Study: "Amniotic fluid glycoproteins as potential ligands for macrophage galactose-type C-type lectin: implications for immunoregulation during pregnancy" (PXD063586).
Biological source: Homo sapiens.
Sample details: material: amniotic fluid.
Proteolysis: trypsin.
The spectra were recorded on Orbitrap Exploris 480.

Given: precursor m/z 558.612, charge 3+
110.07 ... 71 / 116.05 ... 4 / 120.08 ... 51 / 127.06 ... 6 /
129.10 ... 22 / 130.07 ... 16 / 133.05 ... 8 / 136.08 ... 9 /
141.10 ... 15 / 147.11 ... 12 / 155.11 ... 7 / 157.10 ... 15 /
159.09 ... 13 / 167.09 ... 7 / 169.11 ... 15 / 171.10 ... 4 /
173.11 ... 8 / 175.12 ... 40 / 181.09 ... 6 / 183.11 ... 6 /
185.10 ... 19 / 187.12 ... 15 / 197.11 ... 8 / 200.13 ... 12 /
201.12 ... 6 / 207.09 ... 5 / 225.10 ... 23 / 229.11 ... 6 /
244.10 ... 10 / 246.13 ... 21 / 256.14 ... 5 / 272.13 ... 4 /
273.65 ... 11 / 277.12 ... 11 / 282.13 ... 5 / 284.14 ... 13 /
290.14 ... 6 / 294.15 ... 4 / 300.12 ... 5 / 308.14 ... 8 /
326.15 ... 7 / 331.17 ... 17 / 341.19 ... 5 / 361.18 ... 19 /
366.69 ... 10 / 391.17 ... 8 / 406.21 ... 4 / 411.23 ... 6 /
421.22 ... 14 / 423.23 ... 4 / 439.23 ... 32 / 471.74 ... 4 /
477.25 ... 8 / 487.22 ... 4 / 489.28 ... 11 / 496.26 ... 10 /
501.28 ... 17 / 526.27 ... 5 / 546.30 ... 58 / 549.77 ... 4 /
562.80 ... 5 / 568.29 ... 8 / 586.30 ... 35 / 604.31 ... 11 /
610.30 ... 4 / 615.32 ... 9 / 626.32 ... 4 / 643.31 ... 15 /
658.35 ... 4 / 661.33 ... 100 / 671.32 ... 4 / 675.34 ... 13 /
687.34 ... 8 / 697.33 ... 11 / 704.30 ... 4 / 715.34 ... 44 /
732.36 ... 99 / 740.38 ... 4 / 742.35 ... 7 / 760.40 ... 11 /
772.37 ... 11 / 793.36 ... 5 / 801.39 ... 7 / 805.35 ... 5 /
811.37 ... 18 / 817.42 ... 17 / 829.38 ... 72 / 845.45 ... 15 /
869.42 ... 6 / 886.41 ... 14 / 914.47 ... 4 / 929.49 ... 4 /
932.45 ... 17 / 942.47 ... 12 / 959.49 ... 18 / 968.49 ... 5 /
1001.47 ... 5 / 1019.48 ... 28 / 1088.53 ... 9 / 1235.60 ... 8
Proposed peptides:
1) HSTIFENLANK(+58.01)ADR, 0.55
2) other, 0.45
Identified fragments: 110.07 Imm-H | 120.08 Imm-F | 175.12 y1 | 181.09 y3²⁺ | 207.09 b2-H2O | 225.10 b2 | 277.12 int(FE) | 331.17 y5²⁺ | 361.18 y3 | 366.69 y6²⁺ | 421.22 b4-H2O | 423.23 y7²⁺ | 439.23 b4 | 471.74 b8²⁺ | 568.29 b5-H2O | 586.30 b5 | 643.31 y5-H2O | 661.33 y5 | 697.33 b6-H2O | 715.34 b6 | 732.36 y6 | 801.39 a7 | 811.37 b7-H2O | 829.38 b7 | 845.45 y7 | 914.47 a8 | 942.47 b8 | 959.49 y8 | 1088.53 y9 | 1235.60 y10